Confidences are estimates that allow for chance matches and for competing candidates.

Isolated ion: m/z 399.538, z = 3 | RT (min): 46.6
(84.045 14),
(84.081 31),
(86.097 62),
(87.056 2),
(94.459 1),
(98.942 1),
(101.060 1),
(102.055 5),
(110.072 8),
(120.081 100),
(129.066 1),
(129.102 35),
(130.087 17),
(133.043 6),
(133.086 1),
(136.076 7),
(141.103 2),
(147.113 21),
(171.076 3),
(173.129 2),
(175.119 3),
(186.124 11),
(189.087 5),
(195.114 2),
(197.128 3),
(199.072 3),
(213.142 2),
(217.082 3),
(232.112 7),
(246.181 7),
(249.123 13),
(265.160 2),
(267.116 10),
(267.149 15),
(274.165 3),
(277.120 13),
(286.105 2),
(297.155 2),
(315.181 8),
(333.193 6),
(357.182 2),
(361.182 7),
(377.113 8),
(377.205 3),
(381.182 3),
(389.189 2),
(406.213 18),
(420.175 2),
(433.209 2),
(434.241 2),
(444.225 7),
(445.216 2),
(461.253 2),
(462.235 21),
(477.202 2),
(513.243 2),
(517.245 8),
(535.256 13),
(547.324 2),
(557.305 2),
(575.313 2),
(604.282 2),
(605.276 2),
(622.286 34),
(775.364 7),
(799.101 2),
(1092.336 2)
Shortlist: {"GKFEISEC[+57.0215]VK": 0.99}
Modifications: carbamidomethylation on C8
Chemical formula: C52H85N13O17S
Explained intensity: 79%
Bond coverage: 8 of 9
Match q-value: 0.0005
Protein match: Chaperone protein HtpG (htpG, P56116)
Location: 157-166
Taxon: Helicobacter pylori
Explained peaks: E-H2O immonium 84.05, K-NH3 immonium 84.08, L/I immonium 86.10, E immonium 102.06, F immonium 120.08, y1-H2O 129.10, y1-NH3 130.09, C(cam) immonium 133.04, y1 147.11, b2 186.12, internal SE-CO 189.09, internal SE-H2O 199.07, internal SE 217.08, y2 246.18, internal FE-CO 249.12, internal FE 277.12, b3-H2O 315.18, b3 333.19, internal SEC[+57.0215] 377.11, y3-NH3 389.19, y3 406.21, a4 434.24, b4-H2O 444.23, b4 462.24, y4-H2O 517.25, y4 535.26, b5-H2O 557.31, y5-H2O 604.28, y5 622.29

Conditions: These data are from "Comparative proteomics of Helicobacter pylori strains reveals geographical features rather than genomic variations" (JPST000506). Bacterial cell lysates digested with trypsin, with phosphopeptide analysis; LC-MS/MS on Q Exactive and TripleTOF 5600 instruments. The proteins underwent trypsin digestion.